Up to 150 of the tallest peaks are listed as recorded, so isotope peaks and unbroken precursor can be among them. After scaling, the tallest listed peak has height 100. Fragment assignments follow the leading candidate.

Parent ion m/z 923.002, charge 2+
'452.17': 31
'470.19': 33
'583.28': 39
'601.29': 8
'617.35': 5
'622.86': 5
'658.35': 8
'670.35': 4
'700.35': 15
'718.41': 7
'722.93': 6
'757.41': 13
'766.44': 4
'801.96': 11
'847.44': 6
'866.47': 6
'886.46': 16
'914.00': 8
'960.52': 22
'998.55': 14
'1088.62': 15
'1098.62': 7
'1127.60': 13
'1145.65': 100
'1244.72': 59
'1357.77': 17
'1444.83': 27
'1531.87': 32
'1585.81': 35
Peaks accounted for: 617.35 is y5 | 718.41 is y6 | 847.44 is y7 | 960.52 is y8 | 1088.62 is y9 | 1145.65 is y10 | 1244.72 is y11 | 622.86 is y11²⁺ | 1357.77 is y12 | 1444.83 is y13 | 722.93 is y13²⁺ | 1531.87 is y14 | 766.44 is y14²⁺ | 801.96 is y15²⁺ | 866.47 is y16²⁺ | 601.29 is b6 | 700.35 is b7 | 998.55 is b10 | 1127.60 is b11 | 1585.81 is b15 | 470.19 is b5-H2O | 583.28 is b6-H2O | 670.35 is b13-H2O²⁺ | 914.00 is parent-H2O²⁺
Call: (ac)-AEASSLVGKLETEVEIK (prob. 0.99)
PTMs: acetylation on the N-terminus | Elemental formula: C80H137N19O30 | Calculated mass: 1843.9779 Da | Explained intensity: 87% | Order not fixed by the main ion series: E13-E15, I16-K17

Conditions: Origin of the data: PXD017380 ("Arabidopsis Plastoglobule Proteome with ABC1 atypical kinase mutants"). The sample under study is from Arabidopsis thaliana. Proteins were cut into peptides with trypsin. Data were collected on Q Exactive.